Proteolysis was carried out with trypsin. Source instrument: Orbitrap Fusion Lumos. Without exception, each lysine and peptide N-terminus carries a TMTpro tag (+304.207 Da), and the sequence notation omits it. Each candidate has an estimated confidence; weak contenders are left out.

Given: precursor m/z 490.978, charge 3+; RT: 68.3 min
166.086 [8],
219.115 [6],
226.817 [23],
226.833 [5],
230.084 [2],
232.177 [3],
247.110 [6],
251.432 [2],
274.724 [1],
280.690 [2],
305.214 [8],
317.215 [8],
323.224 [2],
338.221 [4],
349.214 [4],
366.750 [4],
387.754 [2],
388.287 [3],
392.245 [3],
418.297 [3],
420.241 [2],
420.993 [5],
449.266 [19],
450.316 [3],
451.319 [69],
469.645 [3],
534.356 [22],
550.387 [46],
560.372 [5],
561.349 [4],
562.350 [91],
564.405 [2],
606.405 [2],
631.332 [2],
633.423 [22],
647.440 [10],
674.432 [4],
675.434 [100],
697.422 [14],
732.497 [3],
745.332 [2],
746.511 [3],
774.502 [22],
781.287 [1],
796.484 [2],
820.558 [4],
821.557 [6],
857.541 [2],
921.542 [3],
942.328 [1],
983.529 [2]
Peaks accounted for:
219.115  int. VM[Oxidation]-CO
247.110  int. VM[Oxidation]
305.214  cleaved tag
317.215  y3-CH4SO++
349.214  y3++
392.245  b1
449.266  b2
451.319  y1
469.645  precursor-CH4SO+++
534.356  a3
550.387  y2
562.350  b3
633.423  y3-CH4SO
647.440  a4
675.434  b4
697.422  y3
732.497  y4-CH4SO
746.511  a5
774.502  b5
796.484  y4
857.541  b6-CH4SO
921.542  b6
Best hit: SGLLVM[Oxidation]VK - 0.99
Share of listed intensity explained: 81%
Precursor neutral mass: 1469.912 Da
Stretches of unproven order: none